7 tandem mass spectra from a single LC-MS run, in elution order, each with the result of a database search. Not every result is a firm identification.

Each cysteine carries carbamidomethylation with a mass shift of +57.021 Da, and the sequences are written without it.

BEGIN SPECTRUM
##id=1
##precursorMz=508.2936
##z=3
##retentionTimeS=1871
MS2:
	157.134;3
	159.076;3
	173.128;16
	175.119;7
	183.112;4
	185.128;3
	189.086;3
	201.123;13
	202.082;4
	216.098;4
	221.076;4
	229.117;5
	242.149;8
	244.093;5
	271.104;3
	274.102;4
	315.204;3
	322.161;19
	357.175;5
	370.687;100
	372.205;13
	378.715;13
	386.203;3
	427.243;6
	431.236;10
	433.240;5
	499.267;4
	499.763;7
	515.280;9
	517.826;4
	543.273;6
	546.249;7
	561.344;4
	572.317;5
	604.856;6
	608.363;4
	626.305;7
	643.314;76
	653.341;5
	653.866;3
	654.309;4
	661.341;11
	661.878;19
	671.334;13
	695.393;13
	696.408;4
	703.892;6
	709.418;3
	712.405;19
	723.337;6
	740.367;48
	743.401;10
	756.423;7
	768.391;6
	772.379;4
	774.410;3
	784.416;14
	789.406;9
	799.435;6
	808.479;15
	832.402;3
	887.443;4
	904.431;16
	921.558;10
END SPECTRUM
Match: VTNSSIIISHRPAK
Probability: 0.99
Elemental formula: C66H115N21O20
Explained intensity: 20%
Bonds covered: 10 of 13
Fragment ions: 315.204 (y3); 608.363 (y5); 695.393 (y6); 808.479 (y7); 921.558 (y8); 517.826 (y9^2); 561.344 (y10^2); 604.856 (y11^2); 661.878 (y12^2); 712.405 (y13^2); 201.123 (b2); 703.892 (y13-NH3^2); 183.112 (b2-H2O); 173.128 (a2)
Likely co-fragmented peptide: LDQDINATK (2+), giving 229.117 (b2); 357.175 (b3); 433.240 (y4); 789.406 (y7); 904.431 (y8)

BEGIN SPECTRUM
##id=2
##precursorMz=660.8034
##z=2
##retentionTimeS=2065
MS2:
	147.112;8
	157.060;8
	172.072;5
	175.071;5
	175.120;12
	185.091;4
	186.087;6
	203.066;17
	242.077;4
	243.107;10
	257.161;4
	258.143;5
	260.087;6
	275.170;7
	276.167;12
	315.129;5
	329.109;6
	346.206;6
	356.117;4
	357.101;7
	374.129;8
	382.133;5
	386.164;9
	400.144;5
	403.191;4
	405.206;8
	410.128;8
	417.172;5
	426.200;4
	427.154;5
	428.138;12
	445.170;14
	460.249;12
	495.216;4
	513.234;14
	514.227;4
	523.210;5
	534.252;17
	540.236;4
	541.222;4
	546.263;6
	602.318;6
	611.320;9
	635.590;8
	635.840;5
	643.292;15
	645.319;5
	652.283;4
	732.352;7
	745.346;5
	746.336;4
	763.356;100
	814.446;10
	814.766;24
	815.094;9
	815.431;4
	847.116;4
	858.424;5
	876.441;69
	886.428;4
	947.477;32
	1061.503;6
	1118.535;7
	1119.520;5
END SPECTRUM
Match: SDGNALTQEETR
Probability: 0.99
Elemental formula: C51H85N17O24
Explained intensity: 61%
Bonds covered: 9 of 11
Fragment ions: 175.120 (y1); 276.167 (y2); 405.206 (y3); 534.252 (y4); 763.356 (y6); 876.441 (y7); 947.477 (y8); 1118.535 (y10); 203.066 (b2); 260.087 (b3); 374.129 (b4); 445.170 (b5); 745.346 (y6-H2O); 746.336 (y6-NH3); 858.424 (y7-H2O); 242.077 (b3-H2O); 356.117 (b4-H2O); 357.101 (b4-NH3); 427.154 (b5-H2O); 428.138 (b5-NH3); 540.236 (b6-H2O); 541.222 (b6-NH3); 175.071 (a2); 417.172 (a5); 652.283 (precursor-NH3^2); 172.072 (internal GN); 186.087 (internal NA); 243.107 (internal GNA)

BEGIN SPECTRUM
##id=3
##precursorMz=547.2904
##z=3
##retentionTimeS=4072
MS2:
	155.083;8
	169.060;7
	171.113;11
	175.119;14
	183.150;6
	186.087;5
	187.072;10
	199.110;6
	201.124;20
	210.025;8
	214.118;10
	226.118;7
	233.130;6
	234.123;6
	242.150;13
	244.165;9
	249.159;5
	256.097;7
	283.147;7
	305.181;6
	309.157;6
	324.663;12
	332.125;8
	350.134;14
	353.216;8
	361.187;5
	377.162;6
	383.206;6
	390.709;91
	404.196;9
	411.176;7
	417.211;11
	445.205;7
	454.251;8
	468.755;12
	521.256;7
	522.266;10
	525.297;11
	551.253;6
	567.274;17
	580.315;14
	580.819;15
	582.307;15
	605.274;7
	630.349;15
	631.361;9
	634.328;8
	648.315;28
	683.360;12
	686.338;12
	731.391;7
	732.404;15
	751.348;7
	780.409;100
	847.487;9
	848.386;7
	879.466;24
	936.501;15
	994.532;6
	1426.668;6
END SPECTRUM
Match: EGYLQIGVPTQAAHR
Probability: 0.99
Elemental formula: C72H114N22O22
Explained intensity: 50%
Bonds covered: 9 of 14
Fragment ions: 175.119 (y1); 454.251 (y4); 582.307 (y5); 683.360 (y6); 780.409 (y7); 390.709 (y7^2); 936.501 (y9); 468.755 (y9^2); 525.297 (y10^2); 187.072 (b2); 350.134 (b3); 283.147 (y5-NH3^2); 580.315 (y11-H2O^2); 580.819 (y11-NH3^2); 169.060 (b2-H2O); 332.125 (b3-H2O); 445.205 (b4-H2O); 171.113 (internal IG); 242.150 (internal LQ)

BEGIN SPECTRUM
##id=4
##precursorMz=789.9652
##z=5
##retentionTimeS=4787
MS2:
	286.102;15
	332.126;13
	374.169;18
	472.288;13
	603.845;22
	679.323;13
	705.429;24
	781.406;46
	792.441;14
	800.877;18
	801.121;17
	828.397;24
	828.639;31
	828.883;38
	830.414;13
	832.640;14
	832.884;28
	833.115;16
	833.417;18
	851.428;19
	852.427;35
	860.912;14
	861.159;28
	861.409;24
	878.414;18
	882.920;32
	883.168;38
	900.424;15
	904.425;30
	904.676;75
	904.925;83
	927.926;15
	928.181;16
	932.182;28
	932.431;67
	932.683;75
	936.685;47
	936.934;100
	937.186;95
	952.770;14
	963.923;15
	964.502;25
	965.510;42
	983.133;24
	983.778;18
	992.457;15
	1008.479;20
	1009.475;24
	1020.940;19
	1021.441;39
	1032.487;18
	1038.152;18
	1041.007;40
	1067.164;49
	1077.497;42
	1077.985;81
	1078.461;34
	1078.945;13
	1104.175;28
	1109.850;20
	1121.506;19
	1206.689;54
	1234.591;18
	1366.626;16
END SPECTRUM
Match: AMESSIQSSGDHQEQHISVQEMQELKDTLSQSETK
Probability: 0.60
Fragment ions: 679.323 (y6); 1008.479 (y9); 1041.007 (y18^2); 1038.152 (y27^3); 1067.164 (y28^3); 1109.850 (y29^3); 332.126 (b3); 1032.487 (y18-NH3^2); 1009.475 (y9 iso1)

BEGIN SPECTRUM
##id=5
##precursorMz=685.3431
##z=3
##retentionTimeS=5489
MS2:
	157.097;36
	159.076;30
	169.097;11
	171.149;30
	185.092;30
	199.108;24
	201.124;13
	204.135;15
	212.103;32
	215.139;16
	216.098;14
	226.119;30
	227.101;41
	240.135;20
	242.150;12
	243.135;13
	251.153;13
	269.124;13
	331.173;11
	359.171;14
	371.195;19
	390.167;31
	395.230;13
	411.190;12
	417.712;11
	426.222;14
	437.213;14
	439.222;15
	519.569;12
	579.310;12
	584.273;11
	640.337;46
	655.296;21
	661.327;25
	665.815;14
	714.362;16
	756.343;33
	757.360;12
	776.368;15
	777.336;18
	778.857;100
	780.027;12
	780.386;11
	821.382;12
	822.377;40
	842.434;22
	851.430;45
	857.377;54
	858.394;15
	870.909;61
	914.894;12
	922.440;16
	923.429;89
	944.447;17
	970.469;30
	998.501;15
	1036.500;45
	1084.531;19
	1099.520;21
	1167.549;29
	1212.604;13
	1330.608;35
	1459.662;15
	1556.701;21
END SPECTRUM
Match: IQEITEQLEITTSEYEK
Probability: 0.99
Elemental formula: C89H144N20O35
Explained intensity: 17%
Bonds covered: 10 of 16
Fragment ions: 439.222 (y3); 655.296 (y5); 756.343 (y6); 857.377 (y7); 970.469 (y8); 1099.520 (y9); 1212.604 (y10); 242.150 (b2); 371.195 (b3); 714.362 (b6); 842.434 (b7)

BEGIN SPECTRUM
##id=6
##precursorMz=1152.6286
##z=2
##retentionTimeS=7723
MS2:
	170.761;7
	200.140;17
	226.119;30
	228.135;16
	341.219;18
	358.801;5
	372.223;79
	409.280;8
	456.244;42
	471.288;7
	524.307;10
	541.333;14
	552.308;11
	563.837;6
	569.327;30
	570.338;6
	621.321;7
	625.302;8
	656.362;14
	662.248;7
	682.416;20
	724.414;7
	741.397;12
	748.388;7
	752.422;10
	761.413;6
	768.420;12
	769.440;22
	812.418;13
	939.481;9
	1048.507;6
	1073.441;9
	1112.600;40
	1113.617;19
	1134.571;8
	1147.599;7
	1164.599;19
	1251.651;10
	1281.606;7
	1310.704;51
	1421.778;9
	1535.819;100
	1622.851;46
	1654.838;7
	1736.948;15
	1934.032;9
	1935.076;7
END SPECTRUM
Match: NLLDLLSPQPTPGPLNYVPQK
Probability: 0.99
Elemental formula: C106H170N26O31
Explained intensity: 69%
Bonds covered: 11 of 20
Fragment ions: 372.223 (y3); 471.288 (y4); 748.388 (y6); 1112.600 (y10); 1310.704 (y12); 1535.819 (y14); 768.420 (y14^2); 1622.851 (y15); 228.135 (b2); 341.219 (b3); 456.244 (b4); 569.327 (b5); 682.416 (b6); 769.440 (b7); 552.308 (b5-NH3); 752.422 (b7-NH3); 200.140 (a2); 541.333 (a5); 226.119 (internal PQ)

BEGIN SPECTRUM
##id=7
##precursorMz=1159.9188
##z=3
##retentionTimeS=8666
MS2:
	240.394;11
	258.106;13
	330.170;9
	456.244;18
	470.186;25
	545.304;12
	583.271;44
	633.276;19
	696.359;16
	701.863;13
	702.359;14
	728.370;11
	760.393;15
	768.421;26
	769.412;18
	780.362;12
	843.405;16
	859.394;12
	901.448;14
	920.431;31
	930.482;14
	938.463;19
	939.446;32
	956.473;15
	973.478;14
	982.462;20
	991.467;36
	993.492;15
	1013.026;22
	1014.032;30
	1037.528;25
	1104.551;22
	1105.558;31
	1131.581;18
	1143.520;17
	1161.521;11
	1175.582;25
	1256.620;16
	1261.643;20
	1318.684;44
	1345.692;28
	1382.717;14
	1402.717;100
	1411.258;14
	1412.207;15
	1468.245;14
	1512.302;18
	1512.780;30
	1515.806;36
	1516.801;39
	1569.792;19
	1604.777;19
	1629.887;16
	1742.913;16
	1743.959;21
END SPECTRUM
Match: LDLNSDGQLDFQEFLNLIGGLALACHESFLK
Probability: 0.90
Elemental formula: C156H241N39O49S
Explained intensity: 44%
Bonds covered: 12 of 30
Fragment ions: 760.393 (y6); 920.431 (y7); 991.467 (y8); 1104.551 (y9); 1175.582 (y10); 1345.692 (y12); 1402.717 (y13); 701.863 (y13^2); 1515.806 (y14); 1742.913 (y16); 1261.643 (y22^2); 1468.245 (y26^2); 456.244 (b4); 956.473 (b9); 938.463 (b9-H2O); 939.446 (b9-NH3); 702.359 (y13^2 iso1); 1105.558 (y9 iso1); 1516.801 (y14 iso1)

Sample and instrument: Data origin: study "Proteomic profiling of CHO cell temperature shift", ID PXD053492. Sample: Cricetulus griseus. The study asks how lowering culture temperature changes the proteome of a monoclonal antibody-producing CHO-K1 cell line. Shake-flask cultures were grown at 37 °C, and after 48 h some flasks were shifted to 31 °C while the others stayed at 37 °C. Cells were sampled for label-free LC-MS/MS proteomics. The sample: strain: CHO-K1 (monoclonal antibody producing); material: cells; medium: SFM-II; treatment: 37 °C (no shift). Digestion of the proteins employed trypsin. Fragmentation: HCD; instrument: Orbitrap Eclipse.